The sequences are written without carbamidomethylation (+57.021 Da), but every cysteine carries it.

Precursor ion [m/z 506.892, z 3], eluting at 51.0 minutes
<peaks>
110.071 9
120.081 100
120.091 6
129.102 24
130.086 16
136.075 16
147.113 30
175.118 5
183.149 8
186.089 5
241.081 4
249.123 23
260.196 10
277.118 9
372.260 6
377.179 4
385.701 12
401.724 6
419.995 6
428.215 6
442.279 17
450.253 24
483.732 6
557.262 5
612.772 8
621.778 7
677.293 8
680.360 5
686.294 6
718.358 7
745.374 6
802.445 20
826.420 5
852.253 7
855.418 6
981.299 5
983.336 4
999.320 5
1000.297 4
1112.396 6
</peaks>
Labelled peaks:
ion	m/z
imm. H	110.07
imm. F	120.08
y1-H2O	129.10
y1-NH3	130.09
y1	147.11
a2	249.12
y2	260.20
b2	277.12
y7++	428.22
y8-H2O++	483.73
y9++	557.26
y10-H2O++	612.77
y10++	621.78
y11-H2O++	677.29
y11++	686.29
y6	718.36
y7	855.42
Sequence: FEEEEHDDDIIK
Match confidence: firm
Runners-up: none
Modifications: none
Bond coverage: 7 of 11
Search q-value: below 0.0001
Taxon: Bacillus atrophaeus

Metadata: Taxonomy: Bacillus atrophaeus ATCC 9372. Experimental condition: strain: ATCC 9372; material: spores; extract: SDS-PAGE single band, trypsin digest. Peptides were produced with trypsin as the protease. Acquisition was done on Q Exactive HF.